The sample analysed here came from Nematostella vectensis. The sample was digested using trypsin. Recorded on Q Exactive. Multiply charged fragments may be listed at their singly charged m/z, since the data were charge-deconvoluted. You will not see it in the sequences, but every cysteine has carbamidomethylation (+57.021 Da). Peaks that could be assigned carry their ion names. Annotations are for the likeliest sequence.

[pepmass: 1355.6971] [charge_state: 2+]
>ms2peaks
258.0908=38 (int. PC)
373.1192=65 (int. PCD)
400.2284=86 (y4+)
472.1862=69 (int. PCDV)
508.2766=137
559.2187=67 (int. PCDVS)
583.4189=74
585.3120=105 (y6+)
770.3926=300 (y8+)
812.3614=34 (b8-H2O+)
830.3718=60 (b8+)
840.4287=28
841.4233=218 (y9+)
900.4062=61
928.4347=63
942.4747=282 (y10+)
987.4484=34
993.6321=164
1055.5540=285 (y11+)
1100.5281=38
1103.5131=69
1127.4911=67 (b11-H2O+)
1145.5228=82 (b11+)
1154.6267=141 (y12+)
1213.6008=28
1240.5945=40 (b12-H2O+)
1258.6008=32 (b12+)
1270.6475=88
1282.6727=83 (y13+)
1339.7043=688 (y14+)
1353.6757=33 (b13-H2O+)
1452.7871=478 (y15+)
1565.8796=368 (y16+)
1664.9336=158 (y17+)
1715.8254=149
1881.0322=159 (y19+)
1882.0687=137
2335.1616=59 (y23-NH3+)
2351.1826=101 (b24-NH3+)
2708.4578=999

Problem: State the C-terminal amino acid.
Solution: Arginine, symbol R.

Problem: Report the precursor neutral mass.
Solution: A neutral mass of 2709.380 Da follows from (m/z − 1.00728) × 2.

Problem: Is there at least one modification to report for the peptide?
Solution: No, none.

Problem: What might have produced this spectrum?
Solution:
1) ASISPCDVSEVILGQVLTAGQGQGPAR (very strong, 99%)

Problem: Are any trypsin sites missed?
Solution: None present.

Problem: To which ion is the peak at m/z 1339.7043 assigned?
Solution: m/z 1339.7043 corresponds to y14+, i.e. the last 14 residues (GQVLTAGQGQGPAR), charge 1+.

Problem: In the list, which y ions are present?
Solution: y4, y6, y8, y9, y10, y11, y12, y13, y14, y15, y16, y17 and y19.

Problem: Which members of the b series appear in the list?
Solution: b8, b11 and b12.